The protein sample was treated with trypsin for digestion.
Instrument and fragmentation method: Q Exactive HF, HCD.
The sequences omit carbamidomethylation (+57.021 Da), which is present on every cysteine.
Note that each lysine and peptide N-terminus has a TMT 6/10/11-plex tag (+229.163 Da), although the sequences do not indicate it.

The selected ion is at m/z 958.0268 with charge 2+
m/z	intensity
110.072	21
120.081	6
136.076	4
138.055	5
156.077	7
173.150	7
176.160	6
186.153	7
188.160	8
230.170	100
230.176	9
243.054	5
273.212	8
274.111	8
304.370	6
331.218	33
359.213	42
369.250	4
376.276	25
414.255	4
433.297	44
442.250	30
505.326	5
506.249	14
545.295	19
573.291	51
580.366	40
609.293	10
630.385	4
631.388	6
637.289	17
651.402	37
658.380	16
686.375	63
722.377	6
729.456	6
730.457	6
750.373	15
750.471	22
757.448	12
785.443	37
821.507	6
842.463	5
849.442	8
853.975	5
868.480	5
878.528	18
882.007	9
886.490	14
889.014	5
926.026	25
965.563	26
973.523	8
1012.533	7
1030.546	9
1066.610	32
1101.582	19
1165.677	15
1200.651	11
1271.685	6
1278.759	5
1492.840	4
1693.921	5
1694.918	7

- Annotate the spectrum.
  120.081,imm F
230.170,whole tag
331.218,a1
359.213,b1
376.276,y1
433.297,y2
442.250,b2-CH4SO
506.249,b2
573.291,b3-CH4SO
580.366,y3
609.293,a3
637.289,b3
651.402,y4
686.375,b4-CH4SO
722.377,a4
750.373,b4
750.471,y5
785.443,b5-CH4SO
821.507,y6
849.442,b5
878.528,y7
886.490,b6-CH4SO
926.026,parent-CH4SO++
965.563,y8
973.523,b7-CH4SO
1030.546,b8-CH4SO
1066.610,y9
1101.582,b9-CH4SO
1165.677,y10
1200.651,b10-CH4SO
1271.685,b11-CH4SO
1278.759,y11
1492.840,y13-CH4SO

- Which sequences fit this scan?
  EM[Oxidation]MLVTSGAVAFGK
Conf.: near certain, 98%
Other candidates: none close

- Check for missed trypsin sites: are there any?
  Zero.